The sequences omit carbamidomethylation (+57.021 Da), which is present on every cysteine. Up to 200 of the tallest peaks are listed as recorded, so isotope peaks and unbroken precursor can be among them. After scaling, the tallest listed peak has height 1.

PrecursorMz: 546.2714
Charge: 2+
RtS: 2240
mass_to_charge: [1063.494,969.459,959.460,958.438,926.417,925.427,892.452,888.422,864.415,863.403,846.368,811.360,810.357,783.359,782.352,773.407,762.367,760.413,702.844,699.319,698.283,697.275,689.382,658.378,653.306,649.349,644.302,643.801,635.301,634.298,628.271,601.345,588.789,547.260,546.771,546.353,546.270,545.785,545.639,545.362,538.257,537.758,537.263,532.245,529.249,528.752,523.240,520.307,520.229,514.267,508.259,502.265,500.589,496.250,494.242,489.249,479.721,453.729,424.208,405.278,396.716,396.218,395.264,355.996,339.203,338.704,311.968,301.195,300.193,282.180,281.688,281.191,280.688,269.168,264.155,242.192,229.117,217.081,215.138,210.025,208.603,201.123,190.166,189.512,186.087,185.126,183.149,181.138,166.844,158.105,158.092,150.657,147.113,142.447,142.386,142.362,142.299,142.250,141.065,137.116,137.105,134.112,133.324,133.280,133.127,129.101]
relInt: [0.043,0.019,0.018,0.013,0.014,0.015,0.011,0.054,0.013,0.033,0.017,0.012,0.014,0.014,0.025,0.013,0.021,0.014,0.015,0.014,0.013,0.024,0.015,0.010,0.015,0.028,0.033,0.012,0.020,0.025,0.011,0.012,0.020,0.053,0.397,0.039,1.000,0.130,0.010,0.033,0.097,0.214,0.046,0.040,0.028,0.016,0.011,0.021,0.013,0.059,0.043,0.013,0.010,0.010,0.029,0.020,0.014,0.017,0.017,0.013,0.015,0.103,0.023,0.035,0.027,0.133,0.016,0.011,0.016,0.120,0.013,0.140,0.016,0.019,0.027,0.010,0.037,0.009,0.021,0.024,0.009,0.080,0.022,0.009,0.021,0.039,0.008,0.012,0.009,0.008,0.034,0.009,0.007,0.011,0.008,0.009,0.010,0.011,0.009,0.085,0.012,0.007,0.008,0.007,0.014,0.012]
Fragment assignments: 185.126 is y(1) | 282.180 is y(2) | 395.264 is y(3) | 281.191 is y(4) 2+ | 338.704 is y(5) 2+ | 396.218 is y(6) 2+ | 453.729 is y(7) 2+ | 489.249 is y(8) 2+ | 186.087 is b(2) | 697.275 is b(6) | 810.357 is b(7) | 158.092 is a(2) | 537.263 is p-H2O 2+ | 537.758 is p-NH3 2+ | 546.270 is p 2+ | 339.203 is y(5) 2+ 13C | 396.716 is y(6) 2+ 13C | 538.257 is p-NH3 2+ 13C | 546.771 is p 2+ 13C | 698.283 is b(6) 13C | 811.360 is b(7) 13C
Plausible peptides: {"NADDDR(+10)IPR(+10)": "99%"}
Elemental formula: C30[13C]12H70N8[15N]8O17
Calculated mass: 1090.5270 Da
Error: +1.1 ppm
Explained intensity: 58%
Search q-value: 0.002
Species: Homo sapiens

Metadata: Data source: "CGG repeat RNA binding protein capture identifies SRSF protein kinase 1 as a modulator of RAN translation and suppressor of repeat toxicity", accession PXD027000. The sample was obtained from Homo sapiens. Triplex SILAC HEK293T, PP7-tagged RNA baits captured with PCP-3xFLAG on M2 FLAG beads; on-bead DTT reduction and trypsin digestion; 50 cm PepMap C18 nano-LC, 180 min gradient; Orbitrap Fusion. Recorded for this sample: strain: HEK293T; material: cells; extract: FLAG pull-down of PP7-tagged RNA. Digestion was done with trypsin. Precursors were fragmented using HCD; instrument: Orbitrap Fusion.